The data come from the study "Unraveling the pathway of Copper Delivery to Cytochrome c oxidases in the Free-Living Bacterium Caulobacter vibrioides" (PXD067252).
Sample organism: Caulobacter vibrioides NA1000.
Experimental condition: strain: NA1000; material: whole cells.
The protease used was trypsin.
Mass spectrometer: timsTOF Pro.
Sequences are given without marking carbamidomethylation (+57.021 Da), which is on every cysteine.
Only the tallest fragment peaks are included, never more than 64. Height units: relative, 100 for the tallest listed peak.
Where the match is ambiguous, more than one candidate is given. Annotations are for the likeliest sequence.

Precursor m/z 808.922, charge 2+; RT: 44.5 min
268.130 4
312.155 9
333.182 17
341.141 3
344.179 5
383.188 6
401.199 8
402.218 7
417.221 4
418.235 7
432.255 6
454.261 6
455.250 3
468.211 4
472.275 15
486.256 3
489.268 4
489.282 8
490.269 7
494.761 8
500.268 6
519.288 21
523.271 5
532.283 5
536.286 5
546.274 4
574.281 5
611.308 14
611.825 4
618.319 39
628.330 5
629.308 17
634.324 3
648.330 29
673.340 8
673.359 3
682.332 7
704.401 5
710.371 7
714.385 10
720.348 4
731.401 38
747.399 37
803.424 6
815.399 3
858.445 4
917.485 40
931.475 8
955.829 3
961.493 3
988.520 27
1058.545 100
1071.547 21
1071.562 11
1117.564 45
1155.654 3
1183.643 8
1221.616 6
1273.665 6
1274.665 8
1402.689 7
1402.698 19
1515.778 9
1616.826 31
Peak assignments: {"b3": 344.18, "b4-H2O": 383.19, "b4": 401.20, "y4": 418.24, "a5": 472.28, "y9-NH3^2+": 486.26, "y5": 489.28, "y9^2+": 494.76, "b5": 500.27, "b6-H2O": 611.31, "y6": 618.32, "y12-H2O^2+": 628.33, "b6": 629.31, "b7-H2O": 682.33, "y7-NH3": 714.39, "y7": 731.40, "y8": 917.49, "y9": 988.52, "y10": 1117.56, "y12": 1273.67, "y12 isotope": 1274.67, "y13": 1402.70, "y14": 1515.78, "p": 1616.83}
Assignment: TLEGVEAWIEAGVSR
Reliability: very high
Mods: none | Chemical formula: C71H113N19O24 | Theoretical neutral mass: 1615.8206 Da | Share of listed intensity explained: 48% | Protein: 1-(5-phosphoribosyl)-5-[(5-phosphoribosylamino)methylideneamino] imidazole-4-carboxamide isomerase (hisA, Q9A230) | Neutral mass: 1615.829 Da | Order taken from the database: G12-R15
Looks chimeric with: IEGATFLAQGTLYPDVVESVSAR, 3+, precursor 808.42. Ions: y4 432.26, y5 519.29, y6 648.33, y7 747.40, b8 803.42, y9 961.49, y10 1058.55, y11 1221.62